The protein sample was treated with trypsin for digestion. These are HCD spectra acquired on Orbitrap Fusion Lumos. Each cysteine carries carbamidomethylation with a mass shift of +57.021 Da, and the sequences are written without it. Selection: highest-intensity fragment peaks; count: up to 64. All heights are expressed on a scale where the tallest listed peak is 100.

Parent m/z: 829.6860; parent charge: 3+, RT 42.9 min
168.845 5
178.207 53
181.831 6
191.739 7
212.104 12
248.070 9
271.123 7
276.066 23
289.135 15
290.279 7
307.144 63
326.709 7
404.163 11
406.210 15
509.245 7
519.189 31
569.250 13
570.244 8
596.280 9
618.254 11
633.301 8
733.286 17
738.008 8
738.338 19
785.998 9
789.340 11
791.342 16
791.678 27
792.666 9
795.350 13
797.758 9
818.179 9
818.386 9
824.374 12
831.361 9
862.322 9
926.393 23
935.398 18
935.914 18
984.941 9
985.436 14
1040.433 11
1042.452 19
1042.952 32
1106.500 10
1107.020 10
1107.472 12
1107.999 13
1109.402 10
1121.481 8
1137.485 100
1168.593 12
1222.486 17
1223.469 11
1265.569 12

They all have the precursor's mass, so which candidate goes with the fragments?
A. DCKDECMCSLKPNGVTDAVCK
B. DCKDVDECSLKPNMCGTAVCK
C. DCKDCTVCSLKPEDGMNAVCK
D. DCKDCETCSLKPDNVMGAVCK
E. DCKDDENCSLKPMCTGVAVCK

B.

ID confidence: 99%
Fragment matches:
int. PN	212.10
a2	248.07
b2	276.07
y2-H2O	289.14
y2	307.14
b3	404.16
y3	406.21
b4	519.19
y10++	569.25
b5	618.25
y11++	633.30
b6	733.29
y19+++	738.01
y19+++ isotope	738.34
y20+++	791.34
y20+++ isotope	791.68
y7	795.35
b7	862.32
y8	926.39
y16++	935.40
y17++	984.94
y17++ isotope	985.44
y9	1040.43
y18++	1042.45
y18++ isotope	1042.95
y19++	1106.50
b9	1109.40
y10	1137.49
b10	1222.49
y11	1265.57